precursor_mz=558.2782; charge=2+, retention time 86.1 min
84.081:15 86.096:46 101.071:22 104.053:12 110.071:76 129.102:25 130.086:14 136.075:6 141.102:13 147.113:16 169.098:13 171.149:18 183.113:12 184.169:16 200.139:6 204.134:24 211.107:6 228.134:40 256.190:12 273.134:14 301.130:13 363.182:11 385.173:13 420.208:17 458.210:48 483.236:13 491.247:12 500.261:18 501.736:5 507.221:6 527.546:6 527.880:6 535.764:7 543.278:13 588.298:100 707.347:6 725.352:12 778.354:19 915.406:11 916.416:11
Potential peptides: {"LNYHPASE(+57.02)K": "likely, 75%"}
Neutral mass: 1114.542 Da
Annotation:
* 84.081 = Imm-K-NH3
* 86.096 = Imm-L/I
* 110.071 = Imm-H
* 129.102 = y1-H2O
* 130.086 = y1-NH3
* 136.075 = Imm-Y
* 141.102 = internal PA-CO
* 147.113 = y1
* 169.098 = internal PA
* 200.139 = a2
* 211.107 = b2-NH3
* 228.134 = b2
* 273.134 = internal YH-CO
* 301.130 = internal YH
* 363.182 = y6²⁺
* 420.208 = y3
* 491.247 = y4
* 501.736 = y8²⁺
* 588.298 = y5
* 707.347 = y6-H2O
* 725.352 = y6

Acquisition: Cleaved with trypsin.